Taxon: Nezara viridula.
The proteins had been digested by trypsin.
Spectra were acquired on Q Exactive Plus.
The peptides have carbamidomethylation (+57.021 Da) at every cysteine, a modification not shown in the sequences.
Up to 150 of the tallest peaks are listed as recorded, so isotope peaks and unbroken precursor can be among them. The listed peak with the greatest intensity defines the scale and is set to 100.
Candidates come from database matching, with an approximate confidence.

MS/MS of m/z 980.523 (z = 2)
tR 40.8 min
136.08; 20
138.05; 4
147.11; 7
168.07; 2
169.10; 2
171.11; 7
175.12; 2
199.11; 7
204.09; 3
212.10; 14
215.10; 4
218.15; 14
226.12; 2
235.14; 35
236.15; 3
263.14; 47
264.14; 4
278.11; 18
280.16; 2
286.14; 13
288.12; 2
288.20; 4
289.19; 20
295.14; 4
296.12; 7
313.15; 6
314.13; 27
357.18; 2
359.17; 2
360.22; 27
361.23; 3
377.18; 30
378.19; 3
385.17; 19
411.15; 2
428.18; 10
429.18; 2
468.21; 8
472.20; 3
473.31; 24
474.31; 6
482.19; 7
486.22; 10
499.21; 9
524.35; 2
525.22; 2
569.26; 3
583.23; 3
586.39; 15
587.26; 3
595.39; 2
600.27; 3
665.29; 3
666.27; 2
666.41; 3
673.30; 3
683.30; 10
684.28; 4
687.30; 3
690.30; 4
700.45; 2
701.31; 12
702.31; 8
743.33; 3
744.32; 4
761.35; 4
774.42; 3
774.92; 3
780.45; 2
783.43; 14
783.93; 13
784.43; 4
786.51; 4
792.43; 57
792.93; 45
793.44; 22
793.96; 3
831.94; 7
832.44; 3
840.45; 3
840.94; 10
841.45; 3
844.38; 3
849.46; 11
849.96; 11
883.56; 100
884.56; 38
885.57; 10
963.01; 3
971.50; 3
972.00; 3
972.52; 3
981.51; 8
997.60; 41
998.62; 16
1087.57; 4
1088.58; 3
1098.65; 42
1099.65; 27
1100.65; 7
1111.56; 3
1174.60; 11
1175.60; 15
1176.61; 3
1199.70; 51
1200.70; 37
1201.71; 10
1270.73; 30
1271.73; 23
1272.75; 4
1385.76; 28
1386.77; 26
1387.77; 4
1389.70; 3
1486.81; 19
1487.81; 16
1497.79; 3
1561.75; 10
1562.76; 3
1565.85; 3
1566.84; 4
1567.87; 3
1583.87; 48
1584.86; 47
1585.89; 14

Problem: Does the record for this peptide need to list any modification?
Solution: No modifications to list.

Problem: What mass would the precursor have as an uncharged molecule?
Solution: 1959.031 Da. Working: subtract the proton mass 1.00728 from the m/z, then multiply by 2.

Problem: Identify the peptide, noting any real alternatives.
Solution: VYNPTDATTNPSLILAAAK
Confidence: secure

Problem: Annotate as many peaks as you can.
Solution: 147.11 = y1+, 218.15 = y2+, 289.19 = y3+, 360.22 = y4+, 473.31 = y5+, 586.39 = y6+, 786.51 = y8+, 883.56 = y9+, 997.60 = y10+, 1098.65 = y11+, 1199.70 = y12+, 1270.73 = y13+, 1385.76 = y14+, 1486.81 = y15+, 1583.87 = y16+, 792.43 = y16++, 849.46 = y17++, 263.14 = b2+, 377.18 = b3+, 690.30 = b6+, 761.35 = b7+, 1565.85 = y16-H2O+, 1566.84 = y16-NH3+, 783.43 = y16-H2O++, 840.45 = y17-H2O++, 840.94 = y17-NH3++, 359.17 = b3-H2O+, 743.33 = b7-H2O+, 744.32 = b7-NH3+, 844.38 = b8-H2O+, 235.14 = a2+, 171.11 = int. PT-CO, 199.11 = int. PT, 212.10 = int. NP, 278.11 = int. YN, 288.12 = int. TDA, 295.14 = int. NPT-H2O, 296.12 = int. PTD-H2O, 313.15 = int. NPT, 314.13 = int. PTD, 385.17 = int. PTDA, 428.18 = int. NPTD, 486.22 = int. PTDAT, 524.35 = int. PSLIL, 587.26 = int. PTDATT, 136.08 = immonium Y, 236.15 = a2+ M+1, 264.14 = b2+ M+1, 361.23 = y4+ M+1, 378.19 = b3+ M+1, 429.18 = int. NPTD M+1, 474.31 = y5+ M+1, 783.93 = y16-H2O++ M+1, 784.43 = y16-H2O++ M+2, 792.93 = y16++ M+1, 793.44 = y16++ M+2, 849.96 = y17++ M+1, 884.56 = y9+ M+1, 885.57 = y9+ M+2, 1099.65 = y11+ M+1, 1100.65 = y11+ M+2, 1200.70 = y12+ M+1, 1201.71 = y12+ M+2, 1271.73 = y13+ M+1, 1272.75 = y13+ M+2, 1386.77 = y14+ M+1, 1387.77 = y14+ M+2, 1487.81 = y15+ M+1, 1584.86 = y16+ M+1

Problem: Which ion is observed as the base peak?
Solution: The identity of the m/z 883.56 peak is y9+: the last 9 residues (PSLILAAAK), charge 1+.

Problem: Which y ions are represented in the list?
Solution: y1, y2, y3, y4, y5, y6, y8, y9, y10, y11, y12, y13, y14, y15, y16 and y17.

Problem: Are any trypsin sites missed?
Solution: Zero missed sites.

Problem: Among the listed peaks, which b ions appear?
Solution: b2, b3, b6 and b7.